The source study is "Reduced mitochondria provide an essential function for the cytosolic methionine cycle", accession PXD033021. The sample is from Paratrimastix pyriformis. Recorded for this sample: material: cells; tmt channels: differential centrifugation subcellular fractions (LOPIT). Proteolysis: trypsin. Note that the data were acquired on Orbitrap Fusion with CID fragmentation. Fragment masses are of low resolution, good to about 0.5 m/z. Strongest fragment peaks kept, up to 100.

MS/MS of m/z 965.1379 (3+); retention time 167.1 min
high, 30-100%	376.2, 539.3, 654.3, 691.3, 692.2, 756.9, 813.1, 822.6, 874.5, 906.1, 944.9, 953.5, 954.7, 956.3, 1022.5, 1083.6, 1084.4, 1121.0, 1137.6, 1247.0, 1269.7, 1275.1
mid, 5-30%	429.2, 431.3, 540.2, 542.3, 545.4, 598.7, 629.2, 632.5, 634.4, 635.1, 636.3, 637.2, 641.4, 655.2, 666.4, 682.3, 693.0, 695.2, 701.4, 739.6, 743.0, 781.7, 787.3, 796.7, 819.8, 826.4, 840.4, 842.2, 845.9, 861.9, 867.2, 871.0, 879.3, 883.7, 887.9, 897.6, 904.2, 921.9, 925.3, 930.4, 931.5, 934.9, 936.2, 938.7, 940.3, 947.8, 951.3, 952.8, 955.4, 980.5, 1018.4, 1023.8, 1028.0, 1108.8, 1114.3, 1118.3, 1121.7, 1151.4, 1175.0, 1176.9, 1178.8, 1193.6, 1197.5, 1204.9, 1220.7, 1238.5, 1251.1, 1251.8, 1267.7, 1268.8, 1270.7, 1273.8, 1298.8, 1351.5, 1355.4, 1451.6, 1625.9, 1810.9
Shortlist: {"(tmt)-M(ox)NTVMGGFLADEIWDQWDYK(tmt)": 0.80, "(tmt)-MNTVM(ox)GGFLADEIWDQWDYK(tmt)": 0.15}
The fragments leave the site open.
Organism: Paratrimastix pyriformis
Peak annotations (best match): 1121.0: b17^2+; 1083.6: y6 or b8; 539.3: y2; 813.1: b13^2+; 692.2: b11^2+; 654.3: y3; 1269.7: y7; 906.1: y12^2+ or b14^2+; 376.2: y1; 822.6: b5; 691.3: b4; 1270.7: y7 M+1; 1267.7: b10; 840.4: y4; 1810.9: y12 or b14; 1151.4: y17^2+; 634.4: b10^2+; 879.3: b6; 540.2: y2 M+1; 542.3: y6^2+ or b8^2+; 655.2: y3 M+1